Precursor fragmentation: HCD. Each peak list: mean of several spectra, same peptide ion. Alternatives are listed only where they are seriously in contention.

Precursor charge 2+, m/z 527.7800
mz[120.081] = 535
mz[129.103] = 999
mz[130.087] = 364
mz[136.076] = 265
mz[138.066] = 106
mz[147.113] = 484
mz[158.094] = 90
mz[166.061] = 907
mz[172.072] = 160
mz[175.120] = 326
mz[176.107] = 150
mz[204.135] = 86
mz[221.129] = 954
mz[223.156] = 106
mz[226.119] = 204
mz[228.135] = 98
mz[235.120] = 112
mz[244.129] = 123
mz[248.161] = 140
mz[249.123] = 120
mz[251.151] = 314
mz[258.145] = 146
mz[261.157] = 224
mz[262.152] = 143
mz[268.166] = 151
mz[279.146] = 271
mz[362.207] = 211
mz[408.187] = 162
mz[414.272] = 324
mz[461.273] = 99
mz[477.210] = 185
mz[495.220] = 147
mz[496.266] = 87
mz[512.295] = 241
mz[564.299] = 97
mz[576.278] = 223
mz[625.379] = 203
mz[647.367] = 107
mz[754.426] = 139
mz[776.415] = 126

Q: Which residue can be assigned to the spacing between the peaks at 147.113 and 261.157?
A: A difference of 114.044 is observed; it matches asparagine (N), residue mass 114.043.

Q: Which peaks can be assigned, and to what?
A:
| m/z | ion |
|---|---|
| 129.103 | y1-H2O |
| 130.087 | y1-NH3 |
| 138.066 | a1 |
| 147.113 | y1 |
| 166.061 | b1 |
| 244.129 | y2-NH3 |
| 251.151 | a2 |
| 261.157 | y2 |
| 279.146 | b2 |
| 362.207 | y3 |
| 408.187 | b3 |
| 461.273 | y4 |
| 477.210 | b4-H2O |
| 495.220 | b4 |
| 576.278 | b5-H2O |
| 647.367 | y6 |
| 776.415 | y7 |

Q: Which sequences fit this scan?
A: (fo)-HLESVVTNK (prob. 99%)

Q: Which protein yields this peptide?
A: UPF0325 protein YaeH (yaeH, P62768), residues 106 to 114.